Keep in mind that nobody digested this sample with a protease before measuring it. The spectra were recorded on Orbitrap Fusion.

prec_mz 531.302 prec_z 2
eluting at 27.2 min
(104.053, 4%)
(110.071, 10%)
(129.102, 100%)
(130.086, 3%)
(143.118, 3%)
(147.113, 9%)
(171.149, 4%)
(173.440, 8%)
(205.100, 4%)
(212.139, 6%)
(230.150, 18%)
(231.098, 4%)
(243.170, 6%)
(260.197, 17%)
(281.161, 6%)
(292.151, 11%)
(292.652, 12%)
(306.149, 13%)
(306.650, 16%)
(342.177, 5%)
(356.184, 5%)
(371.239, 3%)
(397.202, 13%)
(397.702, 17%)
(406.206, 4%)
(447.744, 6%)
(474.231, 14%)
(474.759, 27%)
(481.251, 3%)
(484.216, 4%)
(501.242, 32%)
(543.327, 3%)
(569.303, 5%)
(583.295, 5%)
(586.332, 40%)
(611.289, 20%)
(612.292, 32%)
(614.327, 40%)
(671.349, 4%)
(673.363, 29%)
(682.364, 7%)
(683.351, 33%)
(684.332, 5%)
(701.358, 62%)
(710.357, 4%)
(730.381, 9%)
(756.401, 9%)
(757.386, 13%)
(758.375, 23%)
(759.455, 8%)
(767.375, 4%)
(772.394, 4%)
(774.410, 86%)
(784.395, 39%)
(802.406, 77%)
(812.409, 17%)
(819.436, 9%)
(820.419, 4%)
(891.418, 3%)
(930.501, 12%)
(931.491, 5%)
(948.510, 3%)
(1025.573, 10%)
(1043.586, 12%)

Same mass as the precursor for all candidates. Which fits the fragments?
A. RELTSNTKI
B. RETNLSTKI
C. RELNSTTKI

B, which is RETNLSTKI.

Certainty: 99%
Fragment annotation:
mz,ion
260.197,y2
501.242,b4
614.327,b5
701.358,b6
802.406,b7
930.501,b8
243.170,y2-NH3
484.216,b4-NH3
683.351,b6-H2O
684.332,b6-NH3
342.177,b6-H2O^2
784.395,b7-H2O
586.332,a5
673.363,a6
774.410,a7